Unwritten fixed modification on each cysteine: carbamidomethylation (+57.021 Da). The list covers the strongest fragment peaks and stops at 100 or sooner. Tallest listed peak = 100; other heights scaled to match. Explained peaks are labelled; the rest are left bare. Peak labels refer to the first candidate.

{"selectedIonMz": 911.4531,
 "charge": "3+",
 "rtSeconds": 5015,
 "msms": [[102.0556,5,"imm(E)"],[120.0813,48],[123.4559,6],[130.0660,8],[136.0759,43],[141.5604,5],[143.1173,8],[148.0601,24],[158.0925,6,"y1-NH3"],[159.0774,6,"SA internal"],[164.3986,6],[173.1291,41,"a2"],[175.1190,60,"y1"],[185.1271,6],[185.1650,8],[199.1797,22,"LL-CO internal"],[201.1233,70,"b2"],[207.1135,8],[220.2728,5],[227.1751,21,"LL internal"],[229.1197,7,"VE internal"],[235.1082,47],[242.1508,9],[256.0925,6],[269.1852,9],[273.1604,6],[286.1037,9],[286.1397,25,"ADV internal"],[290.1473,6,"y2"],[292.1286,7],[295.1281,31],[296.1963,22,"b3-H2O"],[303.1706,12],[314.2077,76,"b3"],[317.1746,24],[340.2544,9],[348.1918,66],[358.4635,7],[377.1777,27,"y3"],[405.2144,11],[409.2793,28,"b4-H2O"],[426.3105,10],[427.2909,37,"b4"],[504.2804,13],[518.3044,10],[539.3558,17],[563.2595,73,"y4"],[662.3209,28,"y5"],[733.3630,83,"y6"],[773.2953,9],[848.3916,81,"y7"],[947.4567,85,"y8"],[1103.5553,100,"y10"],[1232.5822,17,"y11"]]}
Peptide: SLLLLTDSADVDSAVEGVVDAVWSDR (confidence 90%)
Mods: none
Chemical formula: C118H190N30O44
Calculated mass: 2731.3552 Da
Mass error: -6.5 ppm
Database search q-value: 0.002
Observed mass: 2731.337 Da
Order taken from the database: S1-L2, L5-V15, G17-V18

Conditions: The sample material stems from Mus musculus. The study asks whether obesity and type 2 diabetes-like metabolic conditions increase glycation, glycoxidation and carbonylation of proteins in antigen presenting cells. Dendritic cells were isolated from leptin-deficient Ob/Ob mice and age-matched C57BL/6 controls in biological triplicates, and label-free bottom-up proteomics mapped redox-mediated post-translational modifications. Splenic dendritic cells (Flt3-L expanded) lysed; reduced (TCEP), alkylated (iodoacetamide), digested with Lys-C, trypsin and Glu-C; C18 desalted. Easy nLC 1000, 120 min gradient, Q Exactive HF positive DDA top15 HCD; technical duplicates. Peptides were produced with trypsin as the protease. The spectra were recorded on Q Exactive HF.